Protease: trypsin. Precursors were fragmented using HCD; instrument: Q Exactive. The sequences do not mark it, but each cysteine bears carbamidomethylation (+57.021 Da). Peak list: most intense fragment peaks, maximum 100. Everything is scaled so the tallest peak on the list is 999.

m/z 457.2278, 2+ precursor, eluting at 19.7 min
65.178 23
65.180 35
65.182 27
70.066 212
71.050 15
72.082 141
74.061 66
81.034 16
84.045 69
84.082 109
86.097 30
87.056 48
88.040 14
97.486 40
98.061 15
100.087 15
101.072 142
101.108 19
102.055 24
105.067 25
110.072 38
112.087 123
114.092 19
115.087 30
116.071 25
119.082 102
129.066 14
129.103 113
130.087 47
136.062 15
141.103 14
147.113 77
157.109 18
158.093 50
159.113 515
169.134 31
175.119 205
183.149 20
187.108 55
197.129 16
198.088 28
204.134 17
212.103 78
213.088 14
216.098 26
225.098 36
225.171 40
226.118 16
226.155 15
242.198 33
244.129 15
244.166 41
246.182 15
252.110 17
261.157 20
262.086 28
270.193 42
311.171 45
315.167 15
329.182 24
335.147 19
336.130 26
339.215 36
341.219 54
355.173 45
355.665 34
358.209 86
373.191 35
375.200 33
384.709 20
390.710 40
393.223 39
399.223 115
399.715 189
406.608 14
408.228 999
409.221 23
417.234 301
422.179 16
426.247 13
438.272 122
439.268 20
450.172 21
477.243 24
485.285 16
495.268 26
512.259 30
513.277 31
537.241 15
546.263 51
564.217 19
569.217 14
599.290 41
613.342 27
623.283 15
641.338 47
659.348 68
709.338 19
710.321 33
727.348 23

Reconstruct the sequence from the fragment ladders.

For the precursor at m/z 457.2278 in charge state 2+, the neutral mass is 912.441 Da.

y series (read from the C-terminus; start 19.018, water plus a proton):
y1 147.113: +128.095 = K
y2 261.157: +114.044 = N
y3 375.200: +114.043 = N
y4 512.259: +137.059 = H
y5 599.290: +87.031 = S
y6 727.348: +128.058 = Q
Last y ion to MH+: 186.10 = a gap that could be S + V

b ions read from the N-terminal end; the starting point is a proton (1.007):
b2 187.108: +186.101 = a gap that could be S + V
b3 315.167: +128.059 = Q

What the steps support is (186.101 Da)QSHNNK; they leave the rest open.

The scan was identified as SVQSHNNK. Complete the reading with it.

186.101 Da is SV, whose residues add up to 186.100.
The whole peptide comes to 912.441 Da, against 912.441 measured.

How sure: 99%
Fragment matches: 147.113 = y1; 261.157 = y2; 375.200 = y3; 512.259 = y4; 599.290 = y5; 727.348 = y6; 187.108 = b2; 315.167 = b3; 129.103 = y1-18; 130.087 = y1-17; 244.129 = y2-17; 709.338 = y6-18; 710.321 = y6-17; 355.173 = y6-18^2+; 355.665 = y6-17^2+; 159.113 = a2; 72.082 = V immonium; 84.045 = Q-17 immonium; 84.082 = K-17 immonium; 87.056 = N immonium; 101.072 = Q immonium; 101.108 = K immonium; 110.072 = H immonium